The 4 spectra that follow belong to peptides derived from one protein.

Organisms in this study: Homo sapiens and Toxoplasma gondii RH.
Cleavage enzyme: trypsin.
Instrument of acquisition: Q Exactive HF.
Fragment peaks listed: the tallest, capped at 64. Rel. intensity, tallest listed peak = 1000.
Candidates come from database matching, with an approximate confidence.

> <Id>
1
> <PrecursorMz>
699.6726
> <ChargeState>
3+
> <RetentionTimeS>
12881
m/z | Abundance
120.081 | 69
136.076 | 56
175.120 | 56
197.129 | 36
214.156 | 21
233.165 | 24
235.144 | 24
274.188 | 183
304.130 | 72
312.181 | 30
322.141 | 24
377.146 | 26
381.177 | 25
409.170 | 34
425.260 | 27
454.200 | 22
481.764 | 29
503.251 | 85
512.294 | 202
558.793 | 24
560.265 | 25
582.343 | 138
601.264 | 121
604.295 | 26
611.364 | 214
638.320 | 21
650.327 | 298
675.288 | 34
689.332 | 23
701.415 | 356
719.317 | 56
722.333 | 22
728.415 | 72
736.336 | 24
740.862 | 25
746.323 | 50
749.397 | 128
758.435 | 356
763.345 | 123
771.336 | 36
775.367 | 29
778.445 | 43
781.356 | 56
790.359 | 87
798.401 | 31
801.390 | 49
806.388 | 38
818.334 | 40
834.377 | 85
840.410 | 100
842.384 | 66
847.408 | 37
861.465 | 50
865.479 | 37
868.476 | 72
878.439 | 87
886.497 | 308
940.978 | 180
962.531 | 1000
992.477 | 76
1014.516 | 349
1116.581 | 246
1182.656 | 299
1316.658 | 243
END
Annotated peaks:
* 758.435 = y6
* 886.497 = y7
* 650.327 = y11-17^2
* 1116.581 = y9
* 1316.658 = y11
* 611.364 = y5
* 512.294 = y4
* 763.345 = b6-18
* 601.264 = b5-17
* 834.377 = b7-18
* 868.476 = y7-18
* 120.081 = imm F
* 136.076 = imm Y
* 781.356 = b6
* 175.120 = y1
* 312.181 = y2
* 425.260 = y3
* 377.146 = int DNF
* 558.793 = y9^2
* 454.200 = b4-17
* 214.156 = a2
Sequence: QLDNFYAETEQFVSLHR
Reliability: 99%

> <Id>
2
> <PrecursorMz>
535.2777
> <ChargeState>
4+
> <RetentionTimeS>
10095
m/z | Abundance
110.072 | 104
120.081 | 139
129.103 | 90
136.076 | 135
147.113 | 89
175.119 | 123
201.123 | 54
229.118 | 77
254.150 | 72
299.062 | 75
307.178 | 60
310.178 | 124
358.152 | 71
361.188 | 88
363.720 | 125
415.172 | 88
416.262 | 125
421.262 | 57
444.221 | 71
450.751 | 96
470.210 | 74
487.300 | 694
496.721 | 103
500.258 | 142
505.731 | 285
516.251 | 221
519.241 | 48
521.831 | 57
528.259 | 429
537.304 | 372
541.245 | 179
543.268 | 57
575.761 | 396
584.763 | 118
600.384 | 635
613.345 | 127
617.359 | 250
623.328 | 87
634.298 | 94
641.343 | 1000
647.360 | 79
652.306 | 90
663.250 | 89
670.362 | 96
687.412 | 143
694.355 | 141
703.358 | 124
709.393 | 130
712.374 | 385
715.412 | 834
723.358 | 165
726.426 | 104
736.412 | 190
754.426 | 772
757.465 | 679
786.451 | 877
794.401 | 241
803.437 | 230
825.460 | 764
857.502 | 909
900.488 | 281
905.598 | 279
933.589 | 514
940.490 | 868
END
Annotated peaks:
* 786.451 = y7
* 715.412 = y6
* 487.300 = y4
* 600.384 = y5
* 575.761 = b11-18^2
* 505.731 = b9^2
* 541.245 = b10^2
* 416.262 = y3
* 175.119 = y1
* 584.763 = b11^2
* 110.072 = imm H
* 496.721 = b9-18^2
* 634.298 = b5-18
* 652.306 = b5
* 470.210 = b8^2
Sequence: HKQEEASEAASLAADLAQIR
Reliability: 99%

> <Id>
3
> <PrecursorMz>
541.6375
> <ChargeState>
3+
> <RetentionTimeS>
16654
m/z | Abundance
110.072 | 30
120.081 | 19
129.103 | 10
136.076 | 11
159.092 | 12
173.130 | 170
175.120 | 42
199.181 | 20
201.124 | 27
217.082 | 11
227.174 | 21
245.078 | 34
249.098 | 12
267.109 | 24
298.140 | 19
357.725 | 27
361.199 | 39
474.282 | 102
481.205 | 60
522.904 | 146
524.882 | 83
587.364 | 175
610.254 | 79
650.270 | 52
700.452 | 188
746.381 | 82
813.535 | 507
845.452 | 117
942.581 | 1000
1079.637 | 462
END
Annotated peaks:
* 942.581 = y7
* 813.535 = y6
* 1079.637 = y8
* 700.452 = y5
* 587.364 = y4
* 173.130 = a2
* 474.282 = y3
* 481.205 = int DEVH
* 175.120 = y1
* 361.199 = y2
* 245.078 = int DE
* 110.072 = imm H
* 201.124 = b2
* 267.109 = int HE
* 227.174 = int LL
* 199.181 = int LL-28
* 298.140 = b3-18
* 159.092 = imm W
* 249.098 = int HE-18
* 217.082 = int DE-28
Sequence: TVDEVHELLLLWR
Reliability: 99%

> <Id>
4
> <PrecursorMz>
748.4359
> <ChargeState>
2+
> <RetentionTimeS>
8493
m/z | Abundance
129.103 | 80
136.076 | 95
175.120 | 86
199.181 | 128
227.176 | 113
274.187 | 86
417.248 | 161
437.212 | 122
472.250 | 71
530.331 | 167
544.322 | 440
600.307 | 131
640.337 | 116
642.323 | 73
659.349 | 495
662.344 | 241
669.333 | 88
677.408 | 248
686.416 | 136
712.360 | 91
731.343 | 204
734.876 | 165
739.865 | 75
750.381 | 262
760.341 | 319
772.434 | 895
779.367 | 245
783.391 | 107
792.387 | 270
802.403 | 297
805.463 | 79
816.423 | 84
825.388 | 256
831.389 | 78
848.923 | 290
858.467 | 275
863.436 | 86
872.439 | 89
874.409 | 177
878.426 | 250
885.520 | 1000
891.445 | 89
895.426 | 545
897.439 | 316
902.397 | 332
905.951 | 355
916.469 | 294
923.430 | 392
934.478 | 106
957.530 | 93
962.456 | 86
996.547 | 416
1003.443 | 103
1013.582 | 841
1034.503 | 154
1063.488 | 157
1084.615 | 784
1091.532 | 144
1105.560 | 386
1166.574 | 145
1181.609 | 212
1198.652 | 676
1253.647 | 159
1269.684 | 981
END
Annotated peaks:
* 885.520 = y7
* 1269.684 = y11
* 772.434 = y6
* 1013.582 = y8
* 1084.615 = y9
* 1198.652 = y10
* 659.349 = y5
* 544.322 = y4
* 996.547 = y8-17
* 199.181 = a2
* 227.176 = b2
* 175.120 = y1
* 642.323 = y5-17
Sequence: LLANAQLLDLQQR
Reliability: 99%

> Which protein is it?
Uncharacterized protein (BN1205_065830, V4YWC5, Toxoplasma gondii).

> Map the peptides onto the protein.
TVDEVHELLLLWR (84-96), LLANAQLLDLQQR (545-557), QLDNFYAETEQFVSLHR (857-873), HKQEEASEAASLAADLAQIR (889-908).

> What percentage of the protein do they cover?
6% of the sequence (63 out of 1126 residues).